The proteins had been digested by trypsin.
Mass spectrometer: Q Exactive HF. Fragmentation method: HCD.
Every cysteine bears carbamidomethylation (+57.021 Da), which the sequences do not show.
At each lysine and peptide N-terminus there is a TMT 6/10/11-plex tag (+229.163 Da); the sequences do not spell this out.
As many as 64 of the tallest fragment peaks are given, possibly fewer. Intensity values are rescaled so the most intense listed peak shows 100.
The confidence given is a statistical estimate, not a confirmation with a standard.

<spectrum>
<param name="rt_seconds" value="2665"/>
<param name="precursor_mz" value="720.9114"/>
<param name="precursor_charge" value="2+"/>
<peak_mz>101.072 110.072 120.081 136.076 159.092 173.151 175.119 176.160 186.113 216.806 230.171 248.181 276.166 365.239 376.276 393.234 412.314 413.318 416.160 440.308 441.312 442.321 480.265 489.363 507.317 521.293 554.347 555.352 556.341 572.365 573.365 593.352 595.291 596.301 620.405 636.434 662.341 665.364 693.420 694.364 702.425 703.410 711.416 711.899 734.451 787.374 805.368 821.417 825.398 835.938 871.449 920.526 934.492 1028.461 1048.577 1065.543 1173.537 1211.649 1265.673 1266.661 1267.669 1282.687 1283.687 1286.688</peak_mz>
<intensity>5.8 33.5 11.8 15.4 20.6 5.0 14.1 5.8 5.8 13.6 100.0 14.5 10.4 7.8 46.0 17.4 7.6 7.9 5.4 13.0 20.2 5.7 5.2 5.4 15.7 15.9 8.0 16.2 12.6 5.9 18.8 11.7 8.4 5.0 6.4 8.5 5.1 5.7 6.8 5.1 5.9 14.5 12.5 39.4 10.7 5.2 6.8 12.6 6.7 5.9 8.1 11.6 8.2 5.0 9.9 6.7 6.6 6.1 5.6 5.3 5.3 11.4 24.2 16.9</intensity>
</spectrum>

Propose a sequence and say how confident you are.
YQWNIMK
How sure: 99%

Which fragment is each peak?
101.072 = imm Q | 136.076 = imm Y | 159.092 = imm W | 230.171 = whole tag | 365.239 = a1 | 376.276 = y1 | 393.234 = b1 | 507.317 = y2 | 521.293 = b2 | 620.405 = y3 | 711.899 = precursor-H2O(2+) | 734.451 = y4 | 821.417 = b4 | 920.526 = y5 | 934.492 = b5 | 1048.577 = y6 | 1065.543 = b6

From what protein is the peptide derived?
Leucine--tRNA ligase, cytoplasmic (Lars1, Q5PPJ6), residues 158 to 164 (not unique: other genes encoding it, 1).

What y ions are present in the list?
y1, y2, y3, y4, y5 and y6.